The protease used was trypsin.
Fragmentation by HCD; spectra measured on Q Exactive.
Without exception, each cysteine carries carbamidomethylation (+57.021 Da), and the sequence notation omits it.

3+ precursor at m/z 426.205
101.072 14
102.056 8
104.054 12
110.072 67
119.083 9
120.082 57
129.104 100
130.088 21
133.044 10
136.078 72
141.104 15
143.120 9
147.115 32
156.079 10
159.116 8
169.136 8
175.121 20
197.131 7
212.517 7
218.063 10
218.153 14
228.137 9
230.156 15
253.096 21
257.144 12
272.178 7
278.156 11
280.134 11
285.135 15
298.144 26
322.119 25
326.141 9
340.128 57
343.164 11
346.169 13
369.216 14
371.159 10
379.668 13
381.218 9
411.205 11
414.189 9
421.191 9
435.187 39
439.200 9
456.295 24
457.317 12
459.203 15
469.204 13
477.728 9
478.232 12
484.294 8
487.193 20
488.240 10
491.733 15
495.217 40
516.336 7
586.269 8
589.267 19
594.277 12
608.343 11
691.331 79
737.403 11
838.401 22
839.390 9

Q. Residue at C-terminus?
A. Lysine, i.e. K.

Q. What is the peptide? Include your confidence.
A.
1. VSDHFPVGCMK [99%]

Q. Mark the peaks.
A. y1-H2O 129.104, y6 691.331, immonium H 110.072, immonium F 120.082, internal SDH 340.128, y4 495.217, y1 147.115, internal SDH-H2O 322.119, y7 838.401, y1-NH3 130.088, y10++ 589.267, y6++ 346.169, y5 594.277, immonium M 104.054, b8-H2O++ 411.205, y2 278.156, y8++ 488.240, immonium C(cam) 133.044, b4 439.200, b4-H2O 421.191, b5 586.269, a2 159.116

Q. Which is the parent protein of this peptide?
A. Ribosomal RNA small subunit methyltransferase NEP1 (EMG1, Q92979), residues 163 to 173.

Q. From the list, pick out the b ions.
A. b4 and b5.